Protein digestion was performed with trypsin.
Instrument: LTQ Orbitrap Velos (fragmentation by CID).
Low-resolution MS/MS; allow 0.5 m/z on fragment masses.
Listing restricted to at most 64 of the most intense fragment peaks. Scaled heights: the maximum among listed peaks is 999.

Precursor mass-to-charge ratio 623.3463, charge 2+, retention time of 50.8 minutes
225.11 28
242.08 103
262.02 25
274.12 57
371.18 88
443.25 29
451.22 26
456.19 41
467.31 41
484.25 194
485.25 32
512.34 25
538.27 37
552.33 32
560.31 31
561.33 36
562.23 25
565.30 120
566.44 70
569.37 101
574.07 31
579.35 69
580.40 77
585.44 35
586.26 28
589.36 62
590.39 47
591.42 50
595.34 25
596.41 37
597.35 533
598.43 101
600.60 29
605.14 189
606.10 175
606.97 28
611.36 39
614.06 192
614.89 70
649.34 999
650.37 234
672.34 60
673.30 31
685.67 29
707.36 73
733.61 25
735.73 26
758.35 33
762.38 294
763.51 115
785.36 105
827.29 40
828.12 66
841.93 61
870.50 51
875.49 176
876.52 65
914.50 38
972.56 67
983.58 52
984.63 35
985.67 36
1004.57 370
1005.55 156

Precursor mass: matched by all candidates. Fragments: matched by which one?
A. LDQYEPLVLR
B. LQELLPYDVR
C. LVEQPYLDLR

Choice B (LQELLPYDVR).

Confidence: 0.99
Assignments:
  274.12 y2+
  552.33 y4+
  649.34 y5+
  762.38 y6+
  875.49 y7+
  1004.57 y8+
  242.08 b2+
  371.18 b3+
  484.25 b4+
  597.35 b5+
  972.56 b8+
  225.11 b2-NH3+
  467.31 b4-NH3+
  579.35 b5-H2O+
  580.40 b5-NH3+
  456.19 a4+
  569.37 a5+
  485.25 b4+ 13C
  598.43 b5+ 13C
  650.37 y5+ 13C
  763.51 y6+ 13C
  876.52 y7+ 13C
  1005.55 y8+ 13C